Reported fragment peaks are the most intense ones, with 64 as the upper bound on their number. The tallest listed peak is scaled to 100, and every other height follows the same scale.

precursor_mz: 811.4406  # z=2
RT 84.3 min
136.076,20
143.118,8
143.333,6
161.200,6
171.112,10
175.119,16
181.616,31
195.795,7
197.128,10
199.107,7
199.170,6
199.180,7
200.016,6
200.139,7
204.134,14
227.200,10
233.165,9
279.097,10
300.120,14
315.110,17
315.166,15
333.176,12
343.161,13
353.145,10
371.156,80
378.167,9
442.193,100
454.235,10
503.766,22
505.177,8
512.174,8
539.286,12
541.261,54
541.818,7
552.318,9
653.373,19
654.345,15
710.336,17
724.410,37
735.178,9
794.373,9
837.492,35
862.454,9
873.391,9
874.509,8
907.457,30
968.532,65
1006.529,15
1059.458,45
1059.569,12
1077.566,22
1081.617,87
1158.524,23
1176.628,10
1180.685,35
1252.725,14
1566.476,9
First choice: (-17.03)-QSTAAVIMLAHLLDR
Assignment confidence: near certain, 99%
Mass error: +0.5 ppm
Share of listed intensity explained: 53%
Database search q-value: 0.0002
Neutral mass: 1620.867 Da
Assigned peaks: y1 +R (175.119); y5 (653.373); y6 +A (724.410); y7 +L (837.492); y8 +M (968.532); y9 +I (1081.617); y10 +V (1180.685); b3 +(-17.03)-QST (300.120); b4 +A (371.156); b5 +A (442.193); b6 +V (541.261); b7 +I (654.345); b4-H2O (353.145); a4 (343.161); int. AV-CO (143.118); int. AV (171.112)
Further peaks fit a co-eluting peptide: TPIMSTYLVAVVVGEYDYVEGK, 3+, precursor 811.75. Ions: b2 (199.107); y2 (204.134); y3 (333.176); y6 (710.336); b7 (794.373); b8 (907.457); b9 (1006.529); y9 (1059.458); b10 (1077.566); y10 (1158.524); b11 (1176.628)

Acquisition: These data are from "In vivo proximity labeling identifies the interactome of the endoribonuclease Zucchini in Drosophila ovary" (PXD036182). In terms of species, the sample is from Drosophila melanogaster. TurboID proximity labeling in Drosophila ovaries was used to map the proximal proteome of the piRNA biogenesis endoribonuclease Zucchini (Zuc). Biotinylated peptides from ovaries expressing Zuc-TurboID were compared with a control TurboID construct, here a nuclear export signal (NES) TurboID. Proteolysis: trypsin. Spectra were recorded on Orbitrap Eclipse using HCD fragmentation.